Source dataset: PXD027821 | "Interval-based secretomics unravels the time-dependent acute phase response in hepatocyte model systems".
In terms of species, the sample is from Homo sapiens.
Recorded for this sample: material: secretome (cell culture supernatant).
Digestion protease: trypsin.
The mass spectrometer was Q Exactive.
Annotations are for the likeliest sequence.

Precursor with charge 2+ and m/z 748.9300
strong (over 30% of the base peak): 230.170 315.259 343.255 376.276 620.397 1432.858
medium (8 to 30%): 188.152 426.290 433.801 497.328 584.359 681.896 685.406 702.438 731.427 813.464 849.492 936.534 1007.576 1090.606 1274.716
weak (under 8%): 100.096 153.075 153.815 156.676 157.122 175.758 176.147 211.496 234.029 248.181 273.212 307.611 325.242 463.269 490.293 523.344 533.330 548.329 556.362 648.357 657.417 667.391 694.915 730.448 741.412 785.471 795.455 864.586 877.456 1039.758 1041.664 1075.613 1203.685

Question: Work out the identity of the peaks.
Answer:
230.170 tag ion
315.259 a1
343.255 b1
376.276 y1
426.290 b2-CH4SO
490.293 b2
497.328 b3-CH4SO
523.344 y2
533.330 a3
584.359 b4-CH4SO
620.397 y3
648.357 b4
685.406 b5-CH4SO
730.448 y4-H2O
731.427 y4-NH3
813.464 b6-CH4SO
849.492 y5
877.456 b6
936.534 y6
1007.576 y7
1090.606 y8-CH4SO

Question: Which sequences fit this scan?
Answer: [TMT6plex]-LM[Oxidation]ASTQPFK[TMT6plex] (confidence 99%)

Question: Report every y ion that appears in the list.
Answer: y1, y2, y3, y5, y6 and y7.